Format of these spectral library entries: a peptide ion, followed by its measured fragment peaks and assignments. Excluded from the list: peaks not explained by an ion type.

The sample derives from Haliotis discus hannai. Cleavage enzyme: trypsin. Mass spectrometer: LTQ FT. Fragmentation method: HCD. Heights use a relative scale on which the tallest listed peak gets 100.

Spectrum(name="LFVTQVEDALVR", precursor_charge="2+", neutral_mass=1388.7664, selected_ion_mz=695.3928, mz=[120.081,158.092,173.128,175.119,183.113,201.123,212.103,219.149,230.113,233.165,245.077,247.144,257.160,261.159,274.187,311.171,316.113,329.182,387.270,458.308,573.336,684.366,702.377,801.445,911.493,912.480,929.503,1030.551,1129.619], I=[63,6,5,38,8,11,5,9,18,100,7,5,8,67,7,7,6,6,5,57,21,5,26,34,5,9,13,38,14], assignment=["imm(F)","y1-NH3","int(VT-CO)","y1","int(VT-H2O)","int(VT)","int(TQ-H2O)","int(FV-CO)","int(TQ)","a2","int(ED)","int(FV)","y2-NH3","b2","y2","int(VTQ-H2O)","int(EDA)","int(VTQ)","y3","y4","y5","y6-H2O","y6","y7","y8-H2O","y8-NH3","y8","y9","y10"])
Chance of being right: 0.99

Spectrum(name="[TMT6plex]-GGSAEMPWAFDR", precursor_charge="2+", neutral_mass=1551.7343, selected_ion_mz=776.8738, mz=[120.081,158.092,159.092,175.119,230.170,256.144,273.119,284.139,287.191,344.213,355.176,403.250,420.187,431.245,437.214,474.287,502.282,508.251,603.330,617.271,631.324,734.369,762.364,774.356,791.383,922.422,1017.501,1045.496], I=[11,11,7,83,60,19,15,24,13,9,23,9,9,17,7,11,20,9,21,8,100,15,87,10,21,22,8,11], assignment=["imm(F)","y1-NH3","imm(W)","y1","tag ion","int(PW-CO)","y2-NH3","int(PW)","b1","b2","int(PWA)","a3","y3-NH3","b3","y3","a4","b4","y4","a5","int(PWAFD)","b5","a6","b6","y6-NH3","y6","y7","a8","b8"])
Chance of being right: 0.99

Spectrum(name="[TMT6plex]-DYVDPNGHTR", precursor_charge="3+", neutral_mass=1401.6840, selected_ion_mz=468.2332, mz=[136.076,158.092,175.119,212.102,230.170,276.166,332.660,345.197,413.225,470.246,480.265,508.260,567.262,579.333,584.289,607.328,664.314,681.342,722.355], I=[22,15,86,23,56,17,10,64,11,40,32,100,21,9,40,25,12,30,75], assignment=["imm(Y)","y1-NH3","y1","int(PN)","tag ion","y2","y6-NH3²⁺","b1","y3","y4","a2","b2","y5-NH3","a3","y5","b3","y6-NH3","y6","b4"])
Chance of being right: 0.90